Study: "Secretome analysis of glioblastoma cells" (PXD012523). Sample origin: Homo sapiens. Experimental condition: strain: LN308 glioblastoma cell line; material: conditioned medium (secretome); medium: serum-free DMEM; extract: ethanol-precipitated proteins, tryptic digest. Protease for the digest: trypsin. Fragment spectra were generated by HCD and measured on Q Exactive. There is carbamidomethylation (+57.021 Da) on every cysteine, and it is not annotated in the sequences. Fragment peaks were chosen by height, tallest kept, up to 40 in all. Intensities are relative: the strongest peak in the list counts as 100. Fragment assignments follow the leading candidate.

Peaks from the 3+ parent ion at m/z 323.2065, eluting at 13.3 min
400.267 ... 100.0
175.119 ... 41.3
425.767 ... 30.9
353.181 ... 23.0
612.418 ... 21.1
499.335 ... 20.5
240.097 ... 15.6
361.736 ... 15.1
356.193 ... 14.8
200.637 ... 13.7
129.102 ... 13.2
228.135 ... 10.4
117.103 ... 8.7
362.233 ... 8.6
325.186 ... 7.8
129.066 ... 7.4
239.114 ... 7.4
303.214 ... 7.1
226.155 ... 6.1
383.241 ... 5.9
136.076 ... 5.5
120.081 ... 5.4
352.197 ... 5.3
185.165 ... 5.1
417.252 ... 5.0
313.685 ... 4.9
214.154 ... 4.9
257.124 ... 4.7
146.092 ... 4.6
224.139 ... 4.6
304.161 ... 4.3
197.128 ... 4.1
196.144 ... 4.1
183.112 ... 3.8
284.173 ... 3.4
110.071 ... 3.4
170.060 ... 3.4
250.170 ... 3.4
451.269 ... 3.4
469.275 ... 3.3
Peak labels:
  400.27 y3
  175.12 y1
  612.42 y5
  499.34 y4
  356.19 b3
  200.64 y3^2
  228.14 b2
  362.23 y6-17^2
  303.21 y2
  226.16 int(PK)
  383.24 y3-17
  257.12 int(QQ)
  197.13 int(VP)
  250.17 y4^2
  451.27 b4-18
  469.28 b4
Peptide: VQQLVPKR (almost certain, 99%)
Bond coverage: 6 of 7
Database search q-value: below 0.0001
Source protein: Alpha-actinin-4 (ACTN4, O43707)
Protein's organism: Homo sapiens
Neutral mass: 966.598 Da
Order taken from the database: V1-Q2